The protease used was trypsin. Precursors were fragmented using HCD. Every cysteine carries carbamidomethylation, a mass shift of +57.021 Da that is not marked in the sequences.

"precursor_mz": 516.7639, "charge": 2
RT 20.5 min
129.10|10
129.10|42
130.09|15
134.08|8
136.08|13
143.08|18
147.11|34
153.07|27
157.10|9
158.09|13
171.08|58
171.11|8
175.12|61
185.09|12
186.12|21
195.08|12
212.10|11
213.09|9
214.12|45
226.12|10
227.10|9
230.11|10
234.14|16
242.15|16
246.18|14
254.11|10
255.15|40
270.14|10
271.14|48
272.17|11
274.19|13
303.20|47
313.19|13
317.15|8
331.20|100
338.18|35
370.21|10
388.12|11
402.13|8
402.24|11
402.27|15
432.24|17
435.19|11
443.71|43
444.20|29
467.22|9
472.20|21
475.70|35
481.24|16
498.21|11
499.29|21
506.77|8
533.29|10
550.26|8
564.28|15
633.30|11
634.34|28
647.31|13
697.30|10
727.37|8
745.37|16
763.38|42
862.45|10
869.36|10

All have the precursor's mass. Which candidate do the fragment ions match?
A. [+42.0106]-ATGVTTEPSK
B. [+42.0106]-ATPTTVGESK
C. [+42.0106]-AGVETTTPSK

C: [+42.0106]-AGVETTTPSK. The number of matched b and y ions is 3 for A, 2 for B and 10 for C.

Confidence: confident, 99%
Interpreted peaks: 147.11 is y(1), 234.14 is y(2), 331.20 is y(3), 432.24 is y(4), 533.29 is y(5), 634.34 is y(6), 763.38 is y(7), 862.45 is y(8), 171.08 is b(2), 270.14 is b(3), 129.10 is y(1)-H2O, 130.09 is y(1)-NH3, 313.19 is y(3)-H2O, 745.37 is y(7)-H2O, 153.07 is b(2)-H2O, 143.08 is a(2), 242.15 is a(3)